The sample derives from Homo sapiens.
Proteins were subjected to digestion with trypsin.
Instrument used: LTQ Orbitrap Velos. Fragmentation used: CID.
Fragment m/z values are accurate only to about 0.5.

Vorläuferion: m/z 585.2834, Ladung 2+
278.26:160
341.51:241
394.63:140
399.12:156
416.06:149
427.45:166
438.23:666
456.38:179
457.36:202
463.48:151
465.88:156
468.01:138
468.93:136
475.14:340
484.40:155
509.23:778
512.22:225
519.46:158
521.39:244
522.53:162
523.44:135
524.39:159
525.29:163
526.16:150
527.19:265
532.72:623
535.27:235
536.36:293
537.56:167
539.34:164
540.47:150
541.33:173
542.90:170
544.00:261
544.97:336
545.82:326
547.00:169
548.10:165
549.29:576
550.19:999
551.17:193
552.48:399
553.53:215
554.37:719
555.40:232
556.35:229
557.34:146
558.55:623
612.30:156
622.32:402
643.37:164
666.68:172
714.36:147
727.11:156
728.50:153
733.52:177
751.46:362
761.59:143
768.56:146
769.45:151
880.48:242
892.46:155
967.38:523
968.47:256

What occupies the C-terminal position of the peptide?
Residue: arginine (R).

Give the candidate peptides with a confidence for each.
1. TTSEELAC[+57.0215]PR[+6.0201], probability 99%

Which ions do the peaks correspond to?
278.26 (y2), 438.23 (y3), 484.40 (y8++), 509.23 (y4), 622.32 (y5), 643.37 (b6-H2O), 714.36 (b7-H2O), 751.46 (y6), 880.48 (y7), 892.46 (b8), 967.38 (y8), 968.47 (y8 isotope)

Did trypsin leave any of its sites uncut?
Missed cleavages: none.

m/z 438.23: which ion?
The peak at m/z 438.23 comes from y3, that is, the last 3 residues (CPR), charge 1+.

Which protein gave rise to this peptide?
Exportin-6 (XPO6, Q96QU8), residues 152 to 161.

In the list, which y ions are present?
y2, y3, y4, y5, y6, y7 and y8.